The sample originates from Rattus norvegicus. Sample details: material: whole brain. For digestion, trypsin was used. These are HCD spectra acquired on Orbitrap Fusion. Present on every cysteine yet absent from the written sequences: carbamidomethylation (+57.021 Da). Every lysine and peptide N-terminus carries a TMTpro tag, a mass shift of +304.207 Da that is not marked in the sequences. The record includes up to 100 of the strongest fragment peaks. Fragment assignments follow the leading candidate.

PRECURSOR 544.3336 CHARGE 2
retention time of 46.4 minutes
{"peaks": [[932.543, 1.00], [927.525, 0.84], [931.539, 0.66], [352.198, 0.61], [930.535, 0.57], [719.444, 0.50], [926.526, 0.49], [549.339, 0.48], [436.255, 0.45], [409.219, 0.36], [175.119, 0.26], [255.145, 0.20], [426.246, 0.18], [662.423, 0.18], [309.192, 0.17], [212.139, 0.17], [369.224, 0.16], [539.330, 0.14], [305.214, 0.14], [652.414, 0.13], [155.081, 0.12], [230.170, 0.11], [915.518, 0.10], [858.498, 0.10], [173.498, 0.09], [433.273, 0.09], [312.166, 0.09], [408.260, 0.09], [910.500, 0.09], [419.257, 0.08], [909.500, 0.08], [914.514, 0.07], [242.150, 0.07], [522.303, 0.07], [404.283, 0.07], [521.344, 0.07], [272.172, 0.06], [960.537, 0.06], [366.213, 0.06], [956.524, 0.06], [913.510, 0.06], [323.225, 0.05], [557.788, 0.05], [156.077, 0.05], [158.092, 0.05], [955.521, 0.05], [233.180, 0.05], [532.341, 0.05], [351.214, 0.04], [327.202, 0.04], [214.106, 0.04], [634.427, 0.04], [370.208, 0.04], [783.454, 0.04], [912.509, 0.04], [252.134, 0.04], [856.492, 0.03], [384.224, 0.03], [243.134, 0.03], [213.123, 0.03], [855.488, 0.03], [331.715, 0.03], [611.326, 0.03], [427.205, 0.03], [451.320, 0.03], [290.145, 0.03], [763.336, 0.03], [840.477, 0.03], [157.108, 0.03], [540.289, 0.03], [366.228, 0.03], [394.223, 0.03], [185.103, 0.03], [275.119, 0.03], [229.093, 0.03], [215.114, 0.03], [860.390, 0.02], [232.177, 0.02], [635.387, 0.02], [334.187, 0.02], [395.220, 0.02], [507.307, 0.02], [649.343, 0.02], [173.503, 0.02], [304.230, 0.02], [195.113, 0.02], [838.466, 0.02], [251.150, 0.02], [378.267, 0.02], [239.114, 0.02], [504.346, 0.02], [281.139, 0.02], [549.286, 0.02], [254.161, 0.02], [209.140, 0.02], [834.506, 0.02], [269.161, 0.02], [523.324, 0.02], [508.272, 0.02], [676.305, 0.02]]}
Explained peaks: y(1)-H2O 157.108, y(1)-NH3 158.092, y(1) 175.119, int. GPP 252.134, y(2)-H2O 254.161, y(2)-NH3 255.145, y(2) 272.172, cleaved tag 305.214, y(3)-H2O 351.214, y(3)-NH3 352.198, y(3) 369.224, a(1) 408.260, y(4)-NH3 409.219, y(4) 426.246, b(1) 436.255, a(2) 521.344, y(5)-NH3 522.303, y(5) 539.330, b(2) 549.339, a(3) 634.427, y(6)-NH3 635.387, y(6) 652.414, b(3) 662.423, b(4) 719.444
Matches:
1. MIIGPPR, 0.90
2. MLLGPPR, 0.10
I/L variants: identical fragment masses.
Formula: C43[13C]7H87N11[15N]2O11S
Monoisotopic mass: 1086.6544 Da
Precursor error: -1.6 ppm
Backbone bonds with an ion: 6 of 6